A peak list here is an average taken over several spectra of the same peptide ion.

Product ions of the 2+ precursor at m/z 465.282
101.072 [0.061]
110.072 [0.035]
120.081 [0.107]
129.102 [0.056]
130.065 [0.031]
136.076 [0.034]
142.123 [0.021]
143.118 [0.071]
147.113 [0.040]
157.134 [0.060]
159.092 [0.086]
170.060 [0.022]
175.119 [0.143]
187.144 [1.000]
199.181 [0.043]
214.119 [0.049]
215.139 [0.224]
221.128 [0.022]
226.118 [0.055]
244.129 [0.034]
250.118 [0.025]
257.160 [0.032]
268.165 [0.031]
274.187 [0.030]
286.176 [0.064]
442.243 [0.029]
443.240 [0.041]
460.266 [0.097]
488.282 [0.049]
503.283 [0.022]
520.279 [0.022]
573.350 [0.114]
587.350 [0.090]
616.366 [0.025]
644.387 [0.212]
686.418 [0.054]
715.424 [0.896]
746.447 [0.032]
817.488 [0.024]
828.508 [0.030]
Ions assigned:
159.09	immonium W
175.12	y1
187.14	a2
215.14	b2
257.16	y2-NH3
268.17	b3-H2O
274.19	y2
286.18	b3
442.24	internal AALW
443.24	y3-NH3
460.27	y3
573.35	y4
644.39	y5
715.42	y6
828.51	y7
Hits:
#1 TLAALWVR (prob. 99%)
Chemical formula: C44H72N12O10; Explained intensity: 74%; Cleavages seen: 7 of 7; Residues whose order the peaks leave open: none

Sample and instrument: The sample was taken from Escherichia coli. Fragmentation = HCD.